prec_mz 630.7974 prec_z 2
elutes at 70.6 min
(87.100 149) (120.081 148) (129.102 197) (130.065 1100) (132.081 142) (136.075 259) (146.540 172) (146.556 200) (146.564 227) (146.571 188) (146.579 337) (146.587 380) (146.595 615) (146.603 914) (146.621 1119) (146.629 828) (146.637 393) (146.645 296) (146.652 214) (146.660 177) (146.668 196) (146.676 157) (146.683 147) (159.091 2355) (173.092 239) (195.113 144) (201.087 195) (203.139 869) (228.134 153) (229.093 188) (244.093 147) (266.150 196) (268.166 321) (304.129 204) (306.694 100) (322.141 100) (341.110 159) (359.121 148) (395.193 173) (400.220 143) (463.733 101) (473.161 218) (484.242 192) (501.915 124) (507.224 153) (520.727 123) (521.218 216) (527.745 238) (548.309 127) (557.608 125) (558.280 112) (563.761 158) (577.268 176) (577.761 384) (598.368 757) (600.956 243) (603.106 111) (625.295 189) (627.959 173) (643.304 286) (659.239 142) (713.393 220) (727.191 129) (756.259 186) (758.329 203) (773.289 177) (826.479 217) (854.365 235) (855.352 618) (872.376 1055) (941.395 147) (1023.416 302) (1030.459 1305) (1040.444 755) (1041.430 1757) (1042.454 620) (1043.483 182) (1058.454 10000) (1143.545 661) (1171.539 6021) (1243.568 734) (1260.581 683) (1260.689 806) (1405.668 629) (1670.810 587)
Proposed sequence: ATINNEDNWIA (prob. 99%)
Fragment assignments: b9 = 1058.45; b10 = 1171.54; immonium W = 159.09; b9-NH3 = 1041.43; a9 = 1030.46; b8 = 872.38; y2 = 203.14; b9-H2O = 1040.44; parent = 1260.58; a10 = 1143.55; b8-NH3 = 855.35; b3-H2O = 268.17; b6 = 643.30; b2 = 173.09; b8-H2O = 854.37; internal NNED = 473.16; b7 = 758.33; b6-H2O = 625.30; internal NN = 229.09; internal NED-H2O = 341.11; internal IN = 228.13; internal NED = 359.12; internal NE = 244.09; b4 = 400.22

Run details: The sample originates from Homo sapiens. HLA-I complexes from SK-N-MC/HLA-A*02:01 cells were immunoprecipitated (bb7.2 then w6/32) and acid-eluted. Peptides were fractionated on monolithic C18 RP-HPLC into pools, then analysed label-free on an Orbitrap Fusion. Experimental condition: run type: fraction series; strain: SK-N-MC expressing HLA-A*02:01; material: cells; health: Ewing sarcoma; treatment: untreated; extract: HLA class I peptides (bb7.2 immunoprecipitation); fraction: 10. No protease step here; the peptides were measured undigested. Analysis was carried out on Orbitrap Fusion.